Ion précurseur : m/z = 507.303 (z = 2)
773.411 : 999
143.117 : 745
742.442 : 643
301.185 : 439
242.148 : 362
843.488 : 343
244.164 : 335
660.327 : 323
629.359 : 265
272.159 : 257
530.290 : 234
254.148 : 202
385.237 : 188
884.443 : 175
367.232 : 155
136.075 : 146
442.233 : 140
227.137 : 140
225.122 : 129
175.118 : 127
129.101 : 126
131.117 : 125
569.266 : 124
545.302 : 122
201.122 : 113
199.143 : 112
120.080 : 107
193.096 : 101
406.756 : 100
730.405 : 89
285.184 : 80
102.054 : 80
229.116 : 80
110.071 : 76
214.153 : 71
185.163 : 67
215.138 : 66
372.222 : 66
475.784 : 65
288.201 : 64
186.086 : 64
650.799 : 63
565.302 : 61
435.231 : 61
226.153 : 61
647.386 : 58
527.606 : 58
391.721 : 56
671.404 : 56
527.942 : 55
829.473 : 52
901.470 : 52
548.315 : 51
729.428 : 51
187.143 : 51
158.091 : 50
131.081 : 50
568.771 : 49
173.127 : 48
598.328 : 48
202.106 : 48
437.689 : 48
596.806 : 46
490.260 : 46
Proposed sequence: [Carbamidomethyl]-ITLVSAAPGK, probability 80%
Measured neutral mass: 1012.591 Da
Ions assigned:
301.185,y3
372.222,y4
530.290,y6
629.359,y7
742.442,y8
843.488,y9
272.159,b2
129.101,y1-H2O
254.148,b2-H2O
367.232,b3-H2O
143.117,a1
244.164,a2
187.143,int. TL-CO
215.138,int. TL

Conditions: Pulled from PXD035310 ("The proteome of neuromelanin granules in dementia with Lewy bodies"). Species: Homo sapiens. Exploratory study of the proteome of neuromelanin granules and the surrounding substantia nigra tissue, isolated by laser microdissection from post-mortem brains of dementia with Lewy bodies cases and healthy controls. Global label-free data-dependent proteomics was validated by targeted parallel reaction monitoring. Enzymatic digestion was performed using trypsin. Run on Orbitrap Fusion Lumos, fragmented with HCD.